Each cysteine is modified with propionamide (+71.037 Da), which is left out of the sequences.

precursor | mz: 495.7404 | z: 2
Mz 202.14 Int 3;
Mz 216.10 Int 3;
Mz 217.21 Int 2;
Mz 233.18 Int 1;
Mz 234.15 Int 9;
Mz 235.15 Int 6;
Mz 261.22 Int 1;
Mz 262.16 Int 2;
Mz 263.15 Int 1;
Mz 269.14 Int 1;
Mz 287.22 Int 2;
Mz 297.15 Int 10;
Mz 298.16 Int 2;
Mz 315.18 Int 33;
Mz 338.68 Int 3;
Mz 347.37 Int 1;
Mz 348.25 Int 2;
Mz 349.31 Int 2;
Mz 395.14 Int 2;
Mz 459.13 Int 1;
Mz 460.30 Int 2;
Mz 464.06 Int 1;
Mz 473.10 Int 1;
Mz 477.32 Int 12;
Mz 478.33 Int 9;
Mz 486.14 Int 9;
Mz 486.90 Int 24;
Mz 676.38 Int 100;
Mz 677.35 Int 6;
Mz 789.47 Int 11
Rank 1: NSIPSDTEK
ID confidence: 90%
Elemental formula: C40H67N11O18 | Explained intensity: 73% | Bonds covered: 2 of 8 | Species: Clostridioides difficile | Residues whose order the peaks leave open: N1-S2, P4-K9
Assignments: 202.14 is b2, 287.22 is a3, 297.15 is b3-H2O, 315.18 is b3, 338.68 is y6²⁺, 486.90 is prec-H2O²⁺, 676.38 is y6, 677.35 is y6+i, 789.47 is y7

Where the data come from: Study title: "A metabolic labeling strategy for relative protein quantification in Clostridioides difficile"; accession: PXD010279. Species sampled: Clostridioides difficile 630. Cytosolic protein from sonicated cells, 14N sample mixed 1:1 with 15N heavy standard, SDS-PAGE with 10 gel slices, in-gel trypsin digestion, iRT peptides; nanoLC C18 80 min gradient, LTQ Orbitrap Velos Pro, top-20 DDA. Enzyme: trypsin. Fragmentation was carried out by CID, with LTQ Orbitrap Velos as the instrument. Low-resolution MS/MS; allow 0.5 m/z on fragment masses.